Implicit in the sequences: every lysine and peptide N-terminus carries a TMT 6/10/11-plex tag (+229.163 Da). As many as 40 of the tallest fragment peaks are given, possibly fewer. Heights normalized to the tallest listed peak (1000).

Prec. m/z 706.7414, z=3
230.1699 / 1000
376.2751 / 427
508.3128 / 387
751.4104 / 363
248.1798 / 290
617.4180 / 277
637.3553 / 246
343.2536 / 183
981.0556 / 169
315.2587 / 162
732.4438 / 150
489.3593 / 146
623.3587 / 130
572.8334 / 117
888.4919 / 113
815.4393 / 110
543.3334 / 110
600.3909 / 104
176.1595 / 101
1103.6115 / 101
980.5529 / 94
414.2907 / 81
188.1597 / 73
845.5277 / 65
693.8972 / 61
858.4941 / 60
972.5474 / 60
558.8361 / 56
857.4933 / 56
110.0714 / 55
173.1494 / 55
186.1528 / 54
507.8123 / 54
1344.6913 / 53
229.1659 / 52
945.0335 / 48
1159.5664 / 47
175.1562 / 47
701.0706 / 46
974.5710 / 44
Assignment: IAEKDEEIDQLK
Estimated confidence: 99%
Modifications: only the fixed ones
Chemical formula: C85[13C]12H163N18[15N]3O30
Monoisotopic mass: 2117.2188 Da
Precursor mass error: -7.8 ppm
Cleavages seen: 10 of 11
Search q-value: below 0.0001
Measured neutral mass: 2117.202 Da
Stretches of unproven order: K4-D5
Annotation:
230.1699,whole tag
315.2587,a1
343.2536,b1
376.2751,y1
414.2907,b2
489.3593,y2
508.3128,b5++
543.3334,b3
572.8334,b6++
600.3909,y3-NH3
617.4180,y3
637.3553,b7++
693.8972,b8++
701.0706,precursor-NH3+++
732.4438,y4
751.4104,b9++
815.4393,b10++
845.5277,y5
888.4919,y11++
974.5710,y6
1103.6115,y7

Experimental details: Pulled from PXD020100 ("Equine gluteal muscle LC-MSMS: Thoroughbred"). The sample is from Equus caballus. The sample: strain: Thoroughbred; material: gluteus medius muscle; mixed groups: 5 RER-susceptible and 5 control horses in one TMT11 multiplex. Proteolysis: trypsin. The data come from Q Exactive HF.